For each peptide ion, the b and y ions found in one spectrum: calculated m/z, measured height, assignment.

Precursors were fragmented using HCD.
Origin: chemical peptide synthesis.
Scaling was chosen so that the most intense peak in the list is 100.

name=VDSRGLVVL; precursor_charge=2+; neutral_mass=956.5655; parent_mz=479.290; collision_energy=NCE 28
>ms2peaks
132.102 (26%) [y_1]
215.103 (2%) [b_2]
231.170 (22%) [y_2]
314.674 (3%) [b_6(2+)]
330.239 (1%) [y_3]
364.208 (5%) [b_7(2+)]
413.743 (1%) [b_8(2+)]
458.236 (1%) [b_4]
515.257 (1%) [b_5]
628.341 (22%) [b_6]
656.445 (1%) [y_6]
727.410 (100%) [b_7]
743.477 (4%) [y_7]
826.478 (39%) [b_8]
858.504 (4%) [y_8]

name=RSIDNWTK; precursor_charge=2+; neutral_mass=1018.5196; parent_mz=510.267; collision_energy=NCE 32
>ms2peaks
147.113 (57%) [y_1]
236.629 (1%) [b_4(2+)]
244.140 (2%) [b_2]
248.160 (60%) [y_2]
293.651 (1%) [b_5(2+)]
357.224 (8%) [b_3]
386.690 (3%) [b_6(2+)]
434.240 (9%) [y_3]
472.251 (78%) [b_4]
548.283 (26%) [y_4]
586.294 (100%) [b_5]
663.310 (3%) [y_5]
772.374 (58%) [b_6]
776.394 (2%) [y_6]
863.426 (4%) [y_7]
873.421 (29%) [b_7]

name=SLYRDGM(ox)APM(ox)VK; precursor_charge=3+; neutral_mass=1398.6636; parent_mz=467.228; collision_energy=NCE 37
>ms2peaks
147.113 (100%) [y_1]
201.123 (64%) [b_2]
245.638 (11%) [y_4(2+)]
246.181 (52%) [y_2]
393.217 (16%) [y_3]
420.189 (2%) [b_7(2+)]
490.269 (63%) [y_4]
518.749 (7%) [y_9(2+)]
520.288 (6%) [b_4]
561.307 (23%) [y_5]
600.281 (30%) [y_10(2+)]
635.315 (7%) [b_5]
692.336 (26%) [b_6]
765.363 (2%) [y_7]
839.372 (6%) [b_7]
880.390 (2%) [y_8]
1007.461 (2%) [b_9]

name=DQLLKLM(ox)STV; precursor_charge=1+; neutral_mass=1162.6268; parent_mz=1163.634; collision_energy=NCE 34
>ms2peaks
244.093 (63%) [b_2]
357.177 (100%) [b_3]
470.261 (34%) [b_4]
566.285 (2%) [y_5]
598.356 (6%) [b_5]
694.380 (22%) [y_6]
711.440 (44%) [b_6]
807.464 (7%) [y_7]
858.475 (11%) [b_7]
920.549 (3%) [y_8]
945.507 (4%) [b_8]
1046.555 (1%) [b_9]
1048.607 (2%) [y_9]